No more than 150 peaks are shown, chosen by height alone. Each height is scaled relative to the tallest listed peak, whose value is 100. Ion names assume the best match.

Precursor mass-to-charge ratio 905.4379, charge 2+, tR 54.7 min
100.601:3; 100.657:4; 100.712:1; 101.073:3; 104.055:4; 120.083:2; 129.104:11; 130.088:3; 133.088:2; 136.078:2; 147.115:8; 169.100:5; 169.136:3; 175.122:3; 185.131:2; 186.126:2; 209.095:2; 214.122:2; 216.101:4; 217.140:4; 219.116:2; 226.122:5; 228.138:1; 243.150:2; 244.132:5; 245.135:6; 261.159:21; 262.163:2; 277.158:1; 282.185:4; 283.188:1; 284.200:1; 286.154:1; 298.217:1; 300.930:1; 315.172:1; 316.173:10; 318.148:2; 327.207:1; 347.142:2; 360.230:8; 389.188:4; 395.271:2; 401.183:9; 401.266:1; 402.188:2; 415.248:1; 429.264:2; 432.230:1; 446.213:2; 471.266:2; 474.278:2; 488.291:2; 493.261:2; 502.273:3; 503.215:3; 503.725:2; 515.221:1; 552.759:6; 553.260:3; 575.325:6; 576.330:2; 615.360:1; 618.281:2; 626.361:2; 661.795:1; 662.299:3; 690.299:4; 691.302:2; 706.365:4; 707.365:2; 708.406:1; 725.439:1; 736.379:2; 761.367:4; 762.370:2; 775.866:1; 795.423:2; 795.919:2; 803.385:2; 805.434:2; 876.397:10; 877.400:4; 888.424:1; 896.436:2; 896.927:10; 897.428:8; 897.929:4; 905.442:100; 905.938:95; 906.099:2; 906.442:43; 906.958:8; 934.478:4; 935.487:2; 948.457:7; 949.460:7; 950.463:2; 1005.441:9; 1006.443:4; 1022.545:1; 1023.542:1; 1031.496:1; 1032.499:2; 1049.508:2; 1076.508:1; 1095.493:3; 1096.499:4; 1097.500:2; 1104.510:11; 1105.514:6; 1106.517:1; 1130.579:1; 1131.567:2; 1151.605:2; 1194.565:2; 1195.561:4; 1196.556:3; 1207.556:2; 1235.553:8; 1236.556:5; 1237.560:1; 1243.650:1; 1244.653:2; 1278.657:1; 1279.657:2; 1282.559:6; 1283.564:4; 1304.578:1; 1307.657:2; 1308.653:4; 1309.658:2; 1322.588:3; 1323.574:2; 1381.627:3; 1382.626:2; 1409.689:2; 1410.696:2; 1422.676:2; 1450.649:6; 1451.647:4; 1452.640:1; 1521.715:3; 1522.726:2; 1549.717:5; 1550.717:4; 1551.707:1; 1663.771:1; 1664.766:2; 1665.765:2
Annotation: {"905.44": "prec++", "905.94": "prec++ isotope", "906.44": "prec++ 2nd isotope", "261.16": "y2", "129.10": "y1-H2O", "1104.51": "b9", "896.93": "prec-NH3++", "876.40": "b7", "1005.44": "b8", "401.18": "b3", "897.43": "prec-NH3++ isotope", "360.23": "y3", "1235.55": "b10", "147.12": "y1", "575.33": "y5", "1105.51": "b9 isotope", "552.76": "b9++", "1450.65": "b12", "1549.72": "b13", "1236.56": "b10 isotope", "244.13": "y2-NH3", "1550.72": "b13 isotope", "761.37": "b6", "1451.65": "b12 isotope", "1006.44": "b8 isotope", "877.40": "b7 isotope", "706.37": "y6", "216.10": "int. SQ", "934.48": "y8", "104.06": "immonium M", "897.93": "prec-NH3++ 2nd isotope", "130.09": "y1-NH3", "553.26": "b9++ isotope", "101.07": "immonium Q", "662.30": "b5", "1322.59": "b11", "1521.72": "a13", "1522.73": "a13 isotope", "1664.77": "b14 isotope", "214.12": "int. VN", "488.29": "y4", "347.14": "int. MSQ", "896.44": "prec-H2O++", "805.43": "y7", "262.16": "y2 isotope", "446.21": "int. VMSQ", "762.37": "b6 isotope", "1409.69": "y12", "618.28": "b10++", "1207.56": "a10", "707.37": "y6 isotope", "120.08": "immonium F", "243.15": "y2-H2O", "186.13": "int. VN-CO", "576.33": "y5 isotope", "402.19": "b3 isotope", "1665.77": "b14 2nd isotope", "1049.51": "y9", "471.27": "y4-NH3", "935.49": "y8 isotope", "1410.70": "y12 isotope", "315.17": "int. SQV", "661.80": "b11++", "286.15": "b2", "1304.58": "b11-H2O", "228.14": "int. QV", "1106.52": "b9 2nd isotope", "1663.77": "b14", "1031.50": "y9-H2O", "1237.56": "b10 2nd isotope", "1452.64": "b12 2nd isotope"}
Possible peptides: {"REDNFVDEVMSQVNK": "99%"}
Modified residues: none; Molecular formula: C75H120N22O28S; Calculated mass: 1808.8363 Da; Share of listed intensity explained: 72%; Backbone bonds with an ion: 12 of 14; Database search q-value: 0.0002; Organism: Carnobacterium divergens; Observed mass: 1808.861 Da; Order taken from the database: R1-E2, N4-F5
Probable second peptide in the scan: LMALVSDNYIGC(cam)YYK, charge 2, m/z 905.44; its peaks: b2 245.14, b3 316.17, b6 615.36, y5 690.30, y6 803.39, y10 1282.56, y11 1381.63

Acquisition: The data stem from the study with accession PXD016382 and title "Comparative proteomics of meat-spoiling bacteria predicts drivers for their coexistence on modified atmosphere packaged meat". The sample: material: bacterial cells; medium: meat simulation medium; time: exponential growth phase. Protease for the digest: trypsin. These are HCD spectra acquired on Q Exactive HF-X.